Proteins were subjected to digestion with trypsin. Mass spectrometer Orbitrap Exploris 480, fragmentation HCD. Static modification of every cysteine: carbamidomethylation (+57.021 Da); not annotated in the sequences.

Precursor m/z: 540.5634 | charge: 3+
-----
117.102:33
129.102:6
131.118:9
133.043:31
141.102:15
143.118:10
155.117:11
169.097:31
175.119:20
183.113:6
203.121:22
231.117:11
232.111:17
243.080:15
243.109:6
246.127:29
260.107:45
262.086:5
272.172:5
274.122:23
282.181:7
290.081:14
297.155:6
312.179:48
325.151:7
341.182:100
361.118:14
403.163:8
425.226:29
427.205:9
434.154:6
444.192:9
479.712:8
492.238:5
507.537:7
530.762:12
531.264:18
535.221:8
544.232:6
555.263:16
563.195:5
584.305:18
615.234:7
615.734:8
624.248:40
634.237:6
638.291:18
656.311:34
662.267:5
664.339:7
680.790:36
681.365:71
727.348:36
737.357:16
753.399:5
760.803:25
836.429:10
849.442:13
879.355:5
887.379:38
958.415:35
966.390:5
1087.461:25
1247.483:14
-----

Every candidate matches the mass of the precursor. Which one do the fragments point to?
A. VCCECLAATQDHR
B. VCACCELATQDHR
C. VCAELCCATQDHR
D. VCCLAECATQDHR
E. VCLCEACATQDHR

VCLCEACATQDHR, listed as E.

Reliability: 99%
Ion assignments: 175.119 = y1, 312.179 = y2, 427.205 = y3, 555.263 = y4, 656.311 = y5, 727.348 = y6, 887.379 = y7, 444.192 = y7++, 958.415 = y8, 479.712 = y8++, 1087.461 = y9, 544.232 = y9++, 1247.483 = y10, 624.248 = y10++, 680.790 = y11++, 760.803 = y12++, 507.537 = y12+++, 260.107 = b2, 662.267 = b5, 615.734 = y10-NH3++, 232.111 = a2, 246.127 = internal-CL-CO, 262.086 = internal-CE-CO, 274.122 = internal-CL, 290.081 = internal-CE, 361.118 = internal-CEA, 403.163 = internal-LCE, 434.154 = internal-CLC, 563.195 = internal-CLCE, 133.043 = imm. C(cam)